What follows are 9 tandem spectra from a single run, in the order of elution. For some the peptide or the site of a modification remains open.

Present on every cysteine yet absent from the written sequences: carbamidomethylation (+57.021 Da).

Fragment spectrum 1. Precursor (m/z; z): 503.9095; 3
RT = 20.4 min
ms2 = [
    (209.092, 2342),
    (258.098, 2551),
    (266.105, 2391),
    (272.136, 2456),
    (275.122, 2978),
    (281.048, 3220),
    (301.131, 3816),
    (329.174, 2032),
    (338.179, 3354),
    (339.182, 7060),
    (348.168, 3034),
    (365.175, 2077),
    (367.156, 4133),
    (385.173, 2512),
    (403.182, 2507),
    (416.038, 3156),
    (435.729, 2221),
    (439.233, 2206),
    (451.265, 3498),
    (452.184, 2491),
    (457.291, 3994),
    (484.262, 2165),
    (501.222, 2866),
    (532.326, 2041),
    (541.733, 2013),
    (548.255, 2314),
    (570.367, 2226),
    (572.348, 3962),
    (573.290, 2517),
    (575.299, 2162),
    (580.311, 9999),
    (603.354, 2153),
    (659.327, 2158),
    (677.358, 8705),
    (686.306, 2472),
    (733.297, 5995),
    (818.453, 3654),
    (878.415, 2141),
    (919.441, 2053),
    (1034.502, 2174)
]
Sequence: HHQQSDVPEIYR selected as M+1
Confidence: 0.90
Peak identities:
m/z 275.122: b2+
m/z 301.131: b5-NH3++
m/z 338.179: y2+
m/z 339.182: y5++
m/z 367.156: b6++
m/z 385.173: b3-H2O+
m/z 403.182: b3+
m/z 451.265: y3+
m/z 580.311: y4+
m/z 677.358: y5+
m/z 733.297: b6+

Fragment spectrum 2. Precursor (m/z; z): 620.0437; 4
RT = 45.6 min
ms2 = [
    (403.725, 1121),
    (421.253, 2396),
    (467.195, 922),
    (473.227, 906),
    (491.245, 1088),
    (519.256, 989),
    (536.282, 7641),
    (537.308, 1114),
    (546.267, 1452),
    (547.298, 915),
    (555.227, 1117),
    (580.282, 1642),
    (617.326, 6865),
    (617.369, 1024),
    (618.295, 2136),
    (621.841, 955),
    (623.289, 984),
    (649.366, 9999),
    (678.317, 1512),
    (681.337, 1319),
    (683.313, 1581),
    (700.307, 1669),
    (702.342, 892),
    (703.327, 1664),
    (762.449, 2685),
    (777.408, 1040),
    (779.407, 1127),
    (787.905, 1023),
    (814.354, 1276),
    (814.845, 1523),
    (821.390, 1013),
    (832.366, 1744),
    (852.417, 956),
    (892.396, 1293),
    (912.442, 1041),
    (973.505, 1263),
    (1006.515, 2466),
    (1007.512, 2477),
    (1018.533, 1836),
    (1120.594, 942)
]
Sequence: SQNHLTN[Deamidated]GDKTDSDNSLIDVFR
Confidence: 0.75
Close rivals: none of these, probability 0.25
Peak identities:
m/z 421.253: y3+
m/z 467.195: b4+
m/z 519.256: y4-NH3+
m/z 536.282: y4+
m/z 580.282: b5+
m/z 649.366: y5+
m/z 681.337: b6+
m/z 700.307: b13++
m/z 762.449: y6+
m/z 814.845: b15++

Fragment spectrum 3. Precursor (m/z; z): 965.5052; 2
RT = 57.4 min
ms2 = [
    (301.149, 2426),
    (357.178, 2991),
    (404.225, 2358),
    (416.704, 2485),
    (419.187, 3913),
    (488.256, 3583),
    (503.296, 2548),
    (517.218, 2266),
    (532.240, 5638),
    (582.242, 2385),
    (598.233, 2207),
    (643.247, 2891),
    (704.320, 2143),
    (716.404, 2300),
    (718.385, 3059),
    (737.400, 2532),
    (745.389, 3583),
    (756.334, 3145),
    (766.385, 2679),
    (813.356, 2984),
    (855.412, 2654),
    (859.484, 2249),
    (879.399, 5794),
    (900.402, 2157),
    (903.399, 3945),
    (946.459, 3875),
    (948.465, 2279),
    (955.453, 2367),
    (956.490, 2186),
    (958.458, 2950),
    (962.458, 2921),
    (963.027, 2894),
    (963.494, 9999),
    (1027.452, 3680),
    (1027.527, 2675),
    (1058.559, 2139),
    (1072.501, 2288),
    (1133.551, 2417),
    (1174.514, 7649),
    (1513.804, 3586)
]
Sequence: APFTN[Deamidated]GLGLENVNVVTQR
Confidence: 0.80
Close rivals: none of these, probability 0.20
Peak identities:
m/z 404.225: y3+
m/z 503.296: y4+
m/z 532.240: b5+
m/z 716.404: y6+
m/z 1058.559: y9+
m/z 1513.804: y14+

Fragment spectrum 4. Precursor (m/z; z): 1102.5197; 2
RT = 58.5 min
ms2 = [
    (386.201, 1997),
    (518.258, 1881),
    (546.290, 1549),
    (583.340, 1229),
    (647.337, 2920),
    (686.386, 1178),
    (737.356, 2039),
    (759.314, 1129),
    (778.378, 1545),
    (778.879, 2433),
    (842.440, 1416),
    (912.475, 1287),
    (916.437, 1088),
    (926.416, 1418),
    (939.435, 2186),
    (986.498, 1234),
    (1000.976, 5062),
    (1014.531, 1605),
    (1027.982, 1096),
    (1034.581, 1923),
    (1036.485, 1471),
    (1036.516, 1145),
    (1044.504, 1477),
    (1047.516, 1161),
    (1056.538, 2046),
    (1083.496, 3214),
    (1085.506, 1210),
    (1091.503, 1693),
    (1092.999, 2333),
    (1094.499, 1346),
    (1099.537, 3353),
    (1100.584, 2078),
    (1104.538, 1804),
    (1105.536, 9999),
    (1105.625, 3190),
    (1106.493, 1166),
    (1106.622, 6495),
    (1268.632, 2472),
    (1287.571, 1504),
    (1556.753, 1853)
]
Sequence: LQLDLGNSATSEDQDVSNLAN
Confidence: 0.60
Close rivals: none of these, probability 0.40
Peak identities:
m/z 518.258: y5+
m/z 583.340: b5+
m/z 912.475: b9+

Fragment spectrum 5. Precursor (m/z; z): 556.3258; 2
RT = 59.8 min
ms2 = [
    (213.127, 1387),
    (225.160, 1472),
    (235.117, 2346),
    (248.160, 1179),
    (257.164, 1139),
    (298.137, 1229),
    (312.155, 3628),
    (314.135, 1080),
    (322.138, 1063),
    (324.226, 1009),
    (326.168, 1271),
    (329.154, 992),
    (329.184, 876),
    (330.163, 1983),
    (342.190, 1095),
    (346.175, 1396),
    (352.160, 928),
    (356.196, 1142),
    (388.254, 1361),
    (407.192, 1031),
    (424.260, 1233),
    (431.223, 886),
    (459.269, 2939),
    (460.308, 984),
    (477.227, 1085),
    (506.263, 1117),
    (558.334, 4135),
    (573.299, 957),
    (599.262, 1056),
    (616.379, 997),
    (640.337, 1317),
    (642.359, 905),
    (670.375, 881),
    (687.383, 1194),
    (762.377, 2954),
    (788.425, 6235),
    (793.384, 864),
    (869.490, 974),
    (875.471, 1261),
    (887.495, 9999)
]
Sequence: [Delta:H(2)C(2)]-VVVTEVLGGGR
Confidence: 0.80
Close rivals: none of these, probability 0.20
Peak identities:
m/z 225.160: b2+
m/z 324.226: b3+
m/z 329.154: y4-NH3+
m/z 459.269: y5+
m/z 558.334: y6+
m/z 687.383: y7+
m/z 788.425: y8+
m/z 869.490: y9-H2O+
m/z 887.495: y9+

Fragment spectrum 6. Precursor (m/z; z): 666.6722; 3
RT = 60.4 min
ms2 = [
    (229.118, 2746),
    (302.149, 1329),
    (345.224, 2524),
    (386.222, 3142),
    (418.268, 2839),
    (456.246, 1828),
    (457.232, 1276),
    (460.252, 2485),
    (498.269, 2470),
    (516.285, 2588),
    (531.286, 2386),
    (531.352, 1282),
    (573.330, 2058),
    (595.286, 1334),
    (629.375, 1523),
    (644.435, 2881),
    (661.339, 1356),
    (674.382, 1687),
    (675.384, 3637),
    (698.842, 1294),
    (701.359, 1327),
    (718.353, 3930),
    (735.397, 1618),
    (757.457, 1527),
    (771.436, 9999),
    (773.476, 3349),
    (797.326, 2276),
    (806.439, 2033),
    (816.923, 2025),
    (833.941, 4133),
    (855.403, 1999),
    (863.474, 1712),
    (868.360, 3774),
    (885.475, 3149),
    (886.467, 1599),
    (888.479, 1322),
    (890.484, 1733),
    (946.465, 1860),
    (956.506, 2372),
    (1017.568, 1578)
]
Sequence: QDHGLDMALDQELIALSK selected as M+1
Confidence: 0.90
Peak identities:
m/z 418.268: y4+
m/z 531.352: y5+
m/z 644.435: y6+
m/z 773.476: y7+
m/z 797.326: b7+
m/z 868.360: b8+

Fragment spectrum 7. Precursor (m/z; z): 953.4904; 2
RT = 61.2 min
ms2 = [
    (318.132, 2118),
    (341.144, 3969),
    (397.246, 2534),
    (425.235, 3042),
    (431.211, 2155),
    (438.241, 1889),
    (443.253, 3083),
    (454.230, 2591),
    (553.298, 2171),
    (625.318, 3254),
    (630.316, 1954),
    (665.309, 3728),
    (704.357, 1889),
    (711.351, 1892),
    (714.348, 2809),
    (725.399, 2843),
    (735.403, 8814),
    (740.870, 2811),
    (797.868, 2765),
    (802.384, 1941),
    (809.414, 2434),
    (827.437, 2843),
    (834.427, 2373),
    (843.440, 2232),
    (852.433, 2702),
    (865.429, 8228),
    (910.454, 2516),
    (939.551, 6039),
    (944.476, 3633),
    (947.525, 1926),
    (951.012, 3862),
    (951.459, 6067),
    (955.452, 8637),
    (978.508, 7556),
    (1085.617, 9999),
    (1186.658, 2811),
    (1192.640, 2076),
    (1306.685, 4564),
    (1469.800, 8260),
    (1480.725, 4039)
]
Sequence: SIN[Deamidated]GNINTILSITSDQSK
Confidence: 0.65
Close rivals: SINGN[Deamidated]INTILSITSDQSK, probability 0.15; none of these, probability 0.20
Peak identities under the best match:
m/z 665.309: y6+
m/z 714.348: b7+
m/z 865.429: y8+
m/z 910.454: b9-H2O+
m/z 978.508: y9+
m/z 1192.640: y11+
m/z 1306.685: y12+

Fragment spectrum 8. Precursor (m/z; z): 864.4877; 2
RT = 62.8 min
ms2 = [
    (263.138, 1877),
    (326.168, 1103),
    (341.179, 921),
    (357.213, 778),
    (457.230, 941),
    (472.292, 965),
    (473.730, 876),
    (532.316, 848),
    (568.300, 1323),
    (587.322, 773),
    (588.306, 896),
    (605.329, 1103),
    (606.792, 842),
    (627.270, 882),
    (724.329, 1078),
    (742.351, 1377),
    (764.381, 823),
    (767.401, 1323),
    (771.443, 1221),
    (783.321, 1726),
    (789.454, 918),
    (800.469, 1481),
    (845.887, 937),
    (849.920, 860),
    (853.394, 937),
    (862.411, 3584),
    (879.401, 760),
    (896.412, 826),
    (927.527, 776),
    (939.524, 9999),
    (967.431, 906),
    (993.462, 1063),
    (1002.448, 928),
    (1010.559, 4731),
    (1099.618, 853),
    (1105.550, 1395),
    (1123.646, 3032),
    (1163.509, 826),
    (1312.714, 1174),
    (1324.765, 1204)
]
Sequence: SAVFSLLAPIGEATPVR
Confidence: 0.90
Peak identities:
m/z 472.292: y4+
m/z 587.322: b6-H2O+
m/z 605.329: b6+
m/z 771.443: b8-H2O+
m/z 789.454: b8+
m/z 939.524: y9+
m/z 1010.559: y10+
m/z 1123.646: y11+

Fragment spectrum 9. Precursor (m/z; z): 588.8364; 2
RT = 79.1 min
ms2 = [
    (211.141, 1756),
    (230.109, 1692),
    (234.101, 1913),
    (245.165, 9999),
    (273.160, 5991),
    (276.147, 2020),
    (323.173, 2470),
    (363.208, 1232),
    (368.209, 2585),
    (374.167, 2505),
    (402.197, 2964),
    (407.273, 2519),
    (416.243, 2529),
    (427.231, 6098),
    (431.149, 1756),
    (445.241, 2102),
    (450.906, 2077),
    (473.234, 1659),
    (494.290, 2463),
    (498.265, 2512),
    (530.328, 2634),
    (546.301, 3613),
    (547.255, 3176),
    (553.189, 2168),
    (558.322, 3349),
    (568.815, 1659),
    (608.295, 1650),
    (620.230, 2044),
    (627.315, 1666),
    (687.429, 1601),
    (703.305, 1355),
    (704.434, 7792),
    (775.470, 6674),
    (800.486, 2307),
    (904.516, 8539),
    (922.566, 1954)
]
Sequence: [Delta:H(2)C(2)]-VFEAPLSFLK
Confidence: 0.80
Close rivals: none of these, probability 0.20
Peak identities:
m/z 245.165: a2+
m/z 273.160: b2+
m/z 402.197: b3+
m/z 407.273: y3+
m/z 445.241: a4+
m/z 473.234: b4+
m/z 494.290: y4+
m/z 704.434: y6+
m/z 775.470: y7+
m/z 904.516: y8+

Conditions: The sample was sourced from Arabidopsis thaliana. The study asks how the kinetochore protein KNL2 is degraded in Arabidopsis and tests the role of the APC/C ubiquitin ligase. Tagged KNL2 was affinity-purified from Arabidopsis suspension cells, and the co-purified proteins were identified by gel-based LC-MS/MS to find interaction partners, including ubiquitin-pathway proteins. Recorded for this sample: extract: IgG bead affinity purification, in-gel tryptic digest. Protease: trypsin. For these measurements the instrument was maXis.